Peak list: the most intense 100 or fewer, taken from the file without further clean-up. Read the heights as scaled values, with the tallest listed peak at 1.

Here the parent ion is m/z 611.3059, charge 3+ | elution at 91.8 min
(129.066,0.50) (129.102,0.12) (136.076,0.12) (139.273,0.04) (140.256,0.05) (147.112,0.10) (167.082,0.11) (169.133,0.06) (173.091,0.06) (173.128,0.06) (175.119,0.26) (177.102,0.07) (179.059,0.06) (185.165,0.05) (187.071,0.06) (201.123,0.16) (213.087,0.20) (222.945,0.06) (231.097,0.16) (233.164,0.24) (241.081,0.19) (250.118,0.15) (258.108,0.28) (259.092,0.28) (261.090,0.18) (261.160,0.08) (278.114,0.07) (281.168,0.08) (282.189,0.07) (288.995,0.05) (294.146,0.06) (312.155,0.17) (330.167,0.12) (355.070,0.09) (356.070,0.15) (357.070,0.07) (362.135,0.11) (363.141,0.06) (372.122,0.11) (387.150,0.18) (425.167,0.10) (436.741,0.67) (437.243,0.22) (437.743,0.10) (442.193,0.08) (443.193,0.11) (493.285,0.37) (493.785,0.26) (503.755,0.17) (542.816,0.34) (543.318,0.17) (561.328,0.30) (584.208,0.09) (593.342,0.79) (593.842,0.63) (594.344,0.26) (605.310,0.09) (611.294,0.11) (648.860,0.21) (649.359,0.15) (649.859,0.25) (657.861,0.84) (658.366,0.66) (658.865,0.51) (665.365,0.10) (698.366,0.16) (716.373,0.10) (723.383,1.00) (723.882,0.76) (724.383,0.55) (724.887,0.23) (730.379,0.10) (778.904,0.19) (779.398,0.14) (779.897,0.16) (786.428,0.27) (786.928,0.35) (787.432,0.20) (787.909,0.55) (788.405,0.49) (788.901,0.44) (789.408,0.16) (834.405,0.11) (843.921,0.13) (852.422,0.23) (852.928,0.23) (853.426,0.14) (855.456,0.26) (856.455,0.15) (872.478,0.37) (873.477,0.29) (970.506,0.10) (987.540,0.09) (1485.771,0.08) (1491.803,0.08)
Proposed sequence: GAEEMETVIPVDVMRR (high, 99%)
Explained intensity: 75% | Bond coverage: 10 of 15 | Source protein: Parkinson disease protein 7 homolog (Park7, Q99LX0) | Stretches of unproven order: G1-A2, P10-D12, V13-R15
Peak assignments:
mz,ion
129.066,b2+
173.128,int TV-CO
175.119,y1+
201.123,int TV
213.087,int ET-H2O
231.097,int ET
241.081,int EE-H2O
258.108,b3+
259.092,int EE
261.090,int EM
281.168,y4++
312.155,int PVD
330.167,y5-NH3++
362.135,int MET
387.150,b4+
436.741,y7++
437.243,y7++ isotope
437.743,y7++ 2nd isotope
493.285,y8++
493.785,y8++ isotope
542.816,y9++
543.318,y4-H2O+
561.328,y4+
593.342,y10++
593.842,y10++ isotope
594.344,y10++ 2nd isotope
648.860,y11-H2O++
649.359,y11-H2O++ isotope
657.861,y11++
658.366,y11++ isotope
658.865,y11++ 2nd isotope
698.366,int PVDVMR
723.383,y12++
723.882,y12++ isotope
724.383,y12++ 2nd isotope
724.887,y12++ 3rd isotope
778.904,y13-H2O++
787.909,y13++
788.405,y13++ isotope
788.901,y13++ 2nd isotope
789.408,y13++ 3rd isotope
852.422,y14++
852.928,y14++ isotope
853.426,y14++ 2nd isotope
855.456,y7-NH3+
856.455,y7-NH3+ isotope
872.478,y7+
873.477,y7+ isotope

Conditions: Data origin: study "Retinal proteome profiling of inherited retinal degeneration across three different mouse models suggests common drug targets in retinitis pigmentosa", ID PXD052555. The sample was sourced from Mus musculus. Recorded for this sample: material: retina; genotype: wild type; health: healthy; time: postnatal day 38; setting: dark rearing to postnatal day 28, then cyclic light rearing for 9 days; sex: male. Digestion was done with trypsin. Instrument: Q Exactive; fragmentation: HCD.